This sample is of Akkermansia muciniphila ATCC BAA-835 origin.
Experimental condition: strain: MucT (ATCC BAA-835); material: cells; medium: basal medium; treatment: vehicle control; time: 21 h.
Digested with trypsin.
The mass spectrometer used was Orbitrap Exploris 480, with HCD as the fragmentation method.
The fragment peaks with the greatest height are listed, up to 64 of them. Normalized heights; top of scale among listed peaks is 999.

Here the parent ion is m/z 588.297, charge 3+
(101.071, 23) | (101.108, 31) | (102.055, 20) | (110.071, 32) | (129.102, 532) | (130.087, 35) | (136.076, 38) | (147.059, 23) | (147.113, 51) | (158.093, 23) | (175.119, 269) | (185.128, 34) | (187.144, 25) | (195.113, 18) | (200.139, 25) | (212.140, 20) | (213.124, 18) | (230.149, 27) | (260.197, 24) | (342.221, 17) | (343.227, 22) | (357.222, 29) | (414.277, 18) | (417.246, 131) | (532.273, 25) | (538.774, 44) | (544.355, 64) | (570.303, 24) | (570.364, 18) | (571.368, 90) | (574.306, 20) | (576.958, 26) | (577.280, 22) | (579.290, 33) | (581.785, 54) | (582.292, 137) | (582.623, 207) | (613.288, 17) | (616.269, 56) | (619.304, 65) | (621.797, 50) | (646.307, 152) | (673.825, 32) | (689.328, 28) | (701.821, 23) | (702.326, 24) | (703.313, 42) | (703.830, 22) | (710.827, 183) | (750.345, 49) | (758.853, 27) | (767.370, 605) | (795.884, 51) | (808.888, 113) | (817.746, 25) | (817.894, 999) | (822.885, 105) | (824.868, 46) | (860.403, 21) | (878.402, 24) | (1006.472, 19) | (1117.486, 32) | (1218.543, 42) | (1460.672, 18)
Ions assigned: y1+ = 175.119, y3+ = 417.246, y4+ = 532.273, y5+ = 619.304, y6+ = 750.345, y7+ = 878.402, y9++ = 581.785, y10++ = 646.307, y11++ = 710.827, y12++ = 767.370, y13++ = 817.894, b2+ = 230.149, b11++ = 673.825, y1-NH3+ = 158.093, y11-H2O++ = 701.821, y12-NH3++ = 758.853, y13-H2O++ = 808.888, b2-H2O+ = 212.140, b2-NH3+ = 213.124, a1+ = 101.108, prec-H2O+++ = 582.292, prec-NH3+++ = 582.623, imm Q = 101.071, imm E = 102.055, y11-H2O++ 13C = 702.326
Sequences that fit:
1) KTLEERQQMSDLER: 0.99
Monoisotopic mass: 1761.8679 Da
Bonds covered: 11 of 13
From protein: Threonine--tRNA ligase (thrS, B2UMJ4)
Residues: 8-21
Organism: Akkermansia muciniphila
Observed mass: 1761.869 Da